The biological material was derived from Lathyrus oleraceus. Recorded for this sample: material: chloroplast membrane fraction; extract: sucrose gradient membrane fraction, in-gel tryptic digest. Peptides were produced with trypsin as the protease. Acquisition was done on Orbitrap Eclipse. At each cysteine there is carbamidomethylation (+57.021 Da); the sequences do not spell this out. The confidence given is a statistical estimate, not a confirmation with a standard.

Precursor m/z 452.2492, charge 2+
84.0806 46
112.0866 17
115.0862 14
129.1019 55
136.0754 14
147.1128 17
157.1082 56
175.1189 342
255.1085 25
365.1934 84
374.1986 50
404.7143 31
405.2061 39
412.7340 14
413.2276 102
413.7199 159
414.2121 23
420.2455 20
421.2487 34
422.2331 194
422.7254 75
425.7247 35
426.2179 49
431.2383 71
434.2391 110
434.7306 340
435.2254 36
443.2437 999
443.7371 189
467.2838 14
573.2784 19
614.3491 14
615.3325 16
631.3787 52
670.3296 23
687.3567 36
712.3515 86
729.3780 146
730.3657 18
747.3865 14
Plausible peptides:
#1 RPGRFDR: high
Modifications: none | Calculated mass: 902.4835 Da | Precursor mass error: +0.4 ppm | Explained intensity: 56% | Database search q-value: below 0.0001 | Measured neutral mass: 902.484 Da | Order taken from the database: P2-R4
Annotated peaks:
84.0806 46 ?
112.0866 17 Imm-R-NH3
115.0862 14 ?
129.1019 55 ?
136.0754 14 ?
147.1128 17 ?
157.1082 56 y1-H2O
175.1189 342 y1
255.1085 25 ?
365.1934 84 b6^2+
374.1986 50 y6^2+
404.7143 31 ?
405.2061 39 ?
412.7340 14 ?
413.2276 102 ?
413.7199 159 ?
414.2121 23 ?
420.2455 20 ?
421.2487 34 ?
422.2331 194 ?
422.7254 75 ?
425.7247 35 ?
426.2179 49 ?
431.2383 71 ?
434.2391 110 ?
434.7306 340 ?
435.2254 36 ?
443.2437 999 prec-H2O^2+
443.7371 189 prec-NH3^2+
467.2838 14 b4
573.2784 19 internal PGRFD
614.3491 14 b5
615.3325 16 ?
631.3787 52 ?
670.3296 23 ?
687.3567 36 ?
712.3515 86 b6-NH3
729.3780 146 b6
730.3657 18 y6-NH3
747.3865 14 y6